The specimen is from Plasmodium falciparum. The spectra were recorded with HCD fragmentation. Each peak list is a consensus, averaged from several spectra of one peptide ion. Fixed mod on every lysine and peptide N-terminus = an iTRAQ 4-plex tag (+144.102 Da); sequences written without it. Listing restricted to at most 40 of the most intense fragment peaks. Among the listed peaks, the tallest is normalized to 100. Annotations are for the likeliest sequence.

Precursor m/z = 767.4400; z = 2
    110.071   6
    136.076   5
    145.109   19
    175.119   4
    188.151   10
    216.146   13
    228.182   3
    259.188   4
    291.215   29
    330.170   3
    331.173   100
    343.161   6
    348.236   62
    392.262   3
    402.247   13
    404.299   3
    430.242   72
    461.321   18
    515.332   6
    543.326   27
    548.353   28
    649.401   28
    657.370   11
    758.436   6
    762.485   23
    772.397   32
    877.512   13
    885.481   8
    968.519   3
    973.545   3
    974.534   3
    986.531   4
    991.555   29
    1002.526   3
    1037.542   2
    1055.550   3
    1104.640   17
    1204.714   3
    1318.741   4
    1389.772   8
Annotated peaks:
291.22 y1 +K
348.24 y2 +G
461.32 y3 +I
548.35 y4 +S
649.40 y5 +T
762.49 y6 +L
877.51 y7 +D
991.56 y8 +N
1104.64 y9 +I
1318.74 y11 +DV
216.15 b1 +A
331.17 b2 +D
430.24 b3 +V
543.33 b4 +I
657.37 b5 +N
772.40 b6 +D
885.48 b7 +L
986.53 b8 +T
973.55 y8-H2O
974.53 y8-NH3
968.52 b8-H2O
1055.55 b9-H2O
188.15 a1
402.25 a3
515.33 a4
758.44 p-H2O++
330.17 int(DLT)
343.16 int(IND)
145.11 cleaved tag
ID: ADVINDLTSIGK
Match probability: 99%
Matched intensity: 93%
Cleavages seen: 11 of 11
Stretches of unproven order: none